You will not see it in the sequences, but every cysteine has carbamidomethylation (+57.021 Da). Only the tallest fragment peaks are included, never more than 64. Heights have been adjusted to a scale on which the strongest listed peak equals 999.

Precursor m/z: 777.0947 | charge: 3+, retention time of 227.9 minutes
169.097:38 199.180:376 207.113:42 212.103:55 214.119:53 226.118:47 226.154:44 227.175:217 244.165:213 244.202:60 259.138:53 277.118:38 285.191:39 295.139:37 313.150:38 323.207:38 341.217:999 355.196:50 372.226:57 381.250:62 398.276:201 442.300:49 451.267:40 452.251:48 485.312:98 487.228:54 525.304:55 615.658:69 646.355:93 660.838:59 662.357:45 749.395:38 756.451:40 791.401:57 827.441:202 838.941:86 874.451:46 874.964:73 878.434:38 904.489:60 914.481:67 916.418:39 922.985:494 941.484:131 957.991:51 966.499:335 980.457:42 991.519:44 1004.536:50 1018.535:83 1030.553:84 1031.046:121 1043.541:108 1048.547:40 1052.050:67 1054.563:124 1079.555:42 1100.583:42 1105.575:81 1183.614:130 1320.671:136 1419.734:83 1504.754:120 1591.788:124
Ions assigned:
169.097	internal PA
212.103	internal NP
226.118	internal QP
226.154	y2-H2O
244.165	y2
313.150	internal SPAG
323.207	y3-H2O
341.217	y3
381.250	b3-NH3
398.276	b3
451.267	y4-H2O
452.251	y4-NH3
485.312	b4
487.228	internal PNFQ
525.304	internal PAGSIV
660.838	y11++
827.441	y7
838.941	y15++
874.451	y16++
914.481	y17-NH3++
922.985	y17++
941.484	y8
957.991	y18-NH3++
966.499	y18++
1030.553	y19++
1031.046	y19++ isotope
1054.563	y9
1183.614	y10
1320.671	y11
1419.734	y12
Best candidate: [Carbamyl]-ILKSPAGSIVHELNPNFQPPK (70%); alternatively ILK[Carbamyl]SPAGSIVHELNPNFQPPK (30%)
Source protein: Asparagine--tRNA ligase, cytoplasmic (NARS1, O43776); Species: Homo sapiens; Observed mass: 2328.262 Da

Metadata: The sample was sourced from Homo sapiens. The sample: strain: LoVo. The proteins underwent trypsin digestion. Fragmentation by HCD.